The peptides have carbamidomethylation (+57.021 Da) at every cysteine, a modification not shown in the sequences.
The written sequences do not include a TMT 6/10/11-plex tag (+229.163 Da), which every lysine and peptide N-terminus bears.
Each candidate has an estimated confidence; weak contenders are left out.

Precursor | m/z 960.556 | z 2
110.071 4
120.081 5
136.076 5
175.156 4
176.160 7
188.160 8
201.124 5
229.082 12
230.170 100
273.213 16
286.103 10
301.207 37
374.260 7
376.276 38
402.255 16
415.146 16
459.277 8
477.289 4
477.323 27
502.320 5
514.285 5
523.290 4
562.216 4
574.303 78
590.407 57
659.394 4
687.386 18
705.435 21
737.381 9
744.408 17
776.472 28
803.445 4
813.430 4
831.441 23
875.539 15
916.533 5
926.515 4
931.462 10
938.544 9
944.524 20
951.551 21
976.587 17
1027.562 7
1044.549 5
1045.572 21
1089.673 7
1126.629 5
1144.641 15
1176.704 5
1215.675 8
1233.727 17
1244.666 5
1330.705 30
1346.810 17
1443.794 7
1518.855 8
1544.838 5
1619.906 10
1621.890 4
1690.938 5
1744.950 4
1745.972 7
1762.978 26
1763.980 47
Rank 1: ATGDLGSLTVADLTK
Probability: 0.99
Molecular formula: C78[13C]8H148N18[15N]2O28; Bond coverage: 14 of 14; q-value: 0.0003
Peaks accounted for: internal SL (201.124); tag ion (230.170); a1 (273.213); b1 (301.207); a2 (374.260); y1 (376.276); b2 (402.255); b3 (459.277); y2 (477.323); b4 (574.303); y3 (590.407); a5 (659.394); b5 (687.386); y4 (705.435); b6 (744.408); y5 (776.472); a7 (803.445); b7-18 (813.430); b7 (831.441); y6 (875.539); a8 (916.533); b8-18 (926.515); b8 (944.524); prec-18^2 (951.551); y7 (976.587); b9-18 (1027.562); b9 (1045.572); y8 (1089.673); b10-18 (1126.629); b10 (1144.641); y9 (1176.704); b11 (1215.675); y10 (1233.727); b12 (1330.705); y11 (1346.810); b13 (1443.794); y13 (1518.855); b14 (1544.838); y14 (1619.906)

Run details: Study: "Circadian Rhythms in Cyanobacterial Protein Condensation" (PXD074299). The sample derives from Synechococcus elongatus PCC 7942 = FACHB-805. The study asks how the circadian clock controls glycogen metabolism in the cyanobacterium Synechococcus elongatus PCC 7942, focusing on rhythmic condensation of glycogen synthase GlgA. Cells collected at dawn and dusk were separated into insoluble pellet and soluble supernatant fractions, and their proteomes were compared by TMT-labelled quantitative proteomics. Protease used: trypsin. Fragment spectra were generated by HCD and measured on Orbitrap Fusion Lumos.